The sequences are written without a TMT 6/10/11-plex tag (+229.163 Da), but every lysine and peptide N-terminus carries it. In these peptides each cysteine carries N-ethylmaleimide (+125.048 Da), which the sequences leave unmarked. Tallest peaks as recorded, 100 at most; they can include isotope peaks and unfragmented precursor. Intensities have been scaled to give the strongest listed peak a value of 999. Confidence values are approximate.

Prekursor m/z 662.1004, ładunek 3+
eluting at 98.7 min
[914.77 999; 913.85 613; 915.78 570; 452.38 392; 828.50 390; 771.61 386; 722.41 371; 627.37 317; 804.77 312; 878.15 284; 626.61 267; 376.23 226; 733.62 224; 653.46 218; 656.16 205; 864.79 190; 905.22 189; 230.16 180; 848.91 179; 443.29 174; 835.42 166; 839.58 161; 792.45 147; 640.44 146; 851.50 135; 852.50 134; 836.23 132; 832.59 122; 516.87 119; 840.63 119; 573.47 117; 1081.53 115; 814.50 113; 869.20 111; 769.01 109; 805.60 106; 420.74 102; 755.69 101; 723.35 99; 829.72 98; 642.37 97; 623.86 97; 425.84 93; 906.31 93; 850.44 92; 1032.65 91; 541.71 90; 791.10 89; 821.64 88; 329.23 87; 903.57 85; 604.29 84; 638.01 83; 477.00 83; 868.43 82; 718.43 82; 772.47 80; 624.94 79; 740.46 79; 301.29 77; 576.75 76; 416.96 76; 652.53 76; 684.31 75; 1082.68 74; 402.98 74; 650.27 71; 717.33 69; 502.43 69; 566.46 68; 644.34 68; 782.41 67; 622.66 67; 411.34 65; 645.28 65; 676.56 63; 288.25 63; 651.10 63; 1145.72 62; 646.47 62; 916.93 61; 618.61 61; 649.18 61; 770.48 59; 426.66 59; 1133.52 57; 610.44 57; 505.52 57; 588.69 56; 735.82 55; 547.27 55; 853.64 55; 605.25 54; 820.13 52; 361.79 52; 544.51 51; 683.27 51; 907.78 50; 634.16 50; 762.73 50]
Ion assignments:
ion	m/z
y1 +K	376.23
y2 +K	733.62
y3 +V	832.59
y4 +A	903.57
y4++	452.38
y5 +E	1032.65
y5++	516.87
y6 +L	1145.72
y6++	573.47
y10++	771.61
y11++ +N	828.50
b1 +V	329.23
b2 +N	443.29
b4 +PL	653.46
b5 +S	740.46
b6 +V	839.58
b7++ +L	477.00
b10++ +EAV	626.61
b11++ +K	804.77
b6-H2O++	411.34
a1	301.29
p-H2O+++	656.16
Suggested sequence: VNPLSVLEAVKK (prob. 99%)
Molecular formula: C83[13C]12H165N18[15N]3O23 | Calculated monoisotopic mass: 1983.2701 Da | Precursor mass error: +4.7 ppm | Explained intensity: 30% | Backbone bonds with an ion: 10 of 11 | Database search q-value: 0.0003

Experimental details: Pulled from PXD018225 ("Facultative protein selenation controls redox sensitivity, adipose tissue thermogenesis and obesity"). Biological source: Mus musculus. The sample was digested using trypsin. Instrument = LTQ Orbitrap Velos; fragmentation = CID. Fragment m/z values are accurate only to about 0.5.